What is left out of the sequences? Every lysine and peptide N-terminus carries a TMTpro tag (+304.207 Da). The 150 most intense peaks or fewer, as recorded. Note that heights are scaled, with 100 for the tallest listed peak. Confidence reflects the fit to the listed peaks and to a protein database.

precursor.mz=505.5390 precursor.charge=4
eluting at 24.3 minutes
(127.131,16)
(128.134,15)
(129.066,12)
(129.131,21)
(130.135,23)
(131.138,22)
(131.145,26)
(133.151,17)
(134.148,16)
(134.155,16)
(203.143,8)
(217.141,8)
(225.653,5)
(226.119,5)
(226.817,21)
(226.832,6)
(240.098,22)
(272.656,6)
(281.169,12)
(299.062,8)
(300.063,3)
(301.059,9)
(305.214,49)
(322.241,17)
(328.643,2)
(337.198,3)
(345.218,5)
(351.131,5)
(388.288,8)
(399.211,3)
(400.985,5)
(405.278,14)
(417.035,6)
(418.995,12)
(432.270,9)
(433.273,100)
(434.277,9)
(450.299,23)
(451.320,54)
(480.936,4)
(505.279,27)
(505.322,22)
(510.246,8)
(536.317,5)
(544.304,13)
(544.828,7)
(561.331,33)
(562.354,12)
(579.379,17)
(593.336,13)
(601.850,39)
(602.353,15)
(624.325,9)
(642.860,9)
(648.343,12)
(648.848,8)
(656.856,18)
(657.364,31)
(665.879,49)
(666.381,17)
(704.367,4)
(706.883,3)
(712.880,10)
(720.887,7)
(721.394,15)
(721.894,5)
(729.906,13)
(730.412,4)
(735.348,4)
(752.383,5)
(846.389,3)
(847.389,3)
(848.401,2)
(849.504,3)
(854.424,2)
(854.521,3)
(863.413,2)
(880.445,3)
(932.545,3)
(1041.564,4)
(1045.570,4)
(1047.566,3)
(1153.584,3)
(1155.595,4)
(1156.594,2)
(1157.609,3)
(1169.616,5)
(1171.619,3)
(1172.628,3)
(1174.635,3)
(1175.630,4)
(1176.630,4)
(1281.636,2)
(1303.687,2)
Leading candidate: QQQQNRPQQQK
Reliability: 99%
Chemical formula: C72[13C]14H145N25[15N]4O26; Theoretical neutral mass: 2018.1267 Da; Bonds covered: 9 of 10; Taxon: Bdellovibrio bacteriovorus; Residues the ladder does not order: P7-Q8
Fragment assignments: y(1) at 451.320, y(2) at 579.379, y(5) at 932.545, y(6)^2 at 544.828, y(7)^2 at 601.850, y(8)^2 at 665.879, y(9)^2 at 729.906, b(1) at 433.273, b(2) at 561.331, b(6)^2 at 544.304, b(8)^2 at 656.856, b(9)^2 at 720.887, y(2)-17 at 562.354, y(6)-17^2 at 536.317, y(7)-17^2 at 593.336, y(8)-17^2 at 657.364, y(9)-17^2 at 721.394, b(8)-17^2 at 648.343, a(1) at 405.278, internal PQ at 226.119, internal QNR at 399.211, tag ion at 305.214, reporter ion at 127.131, reporter ion at 128.134, reporter ion at 129.131, reporter ion at 130.135, reporter ion at 131.138, reporter ion at 131.145, reporter ion at 133.151, reporter ion at 134.148, reporter ion at 134.155, b(1) M+1 at 434.277, y(7)^2 M+1 at 602.353, b(8)-17^2 M+1 at 648.848, y(8)^2 M+1 at 666.381, y(9)-17^2 M+1 at 721.894, y(9)^2 M+1 at 730.412

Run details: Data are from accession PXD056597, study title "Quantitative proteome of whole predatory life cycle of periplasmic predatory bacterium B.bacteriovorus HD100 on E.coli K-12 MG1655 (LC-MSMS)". Sampled organism(s): Bdellovibrio bacteriovorus HD100. Sample conditions: strain: HD100 and K-12 MG1655; material: cell pellet; genotype: wild type; medium: Ca/HEPES buffer. Peptides were produced with trypsin as the protease. Which instrument? Orbitrap Fusion Lumos.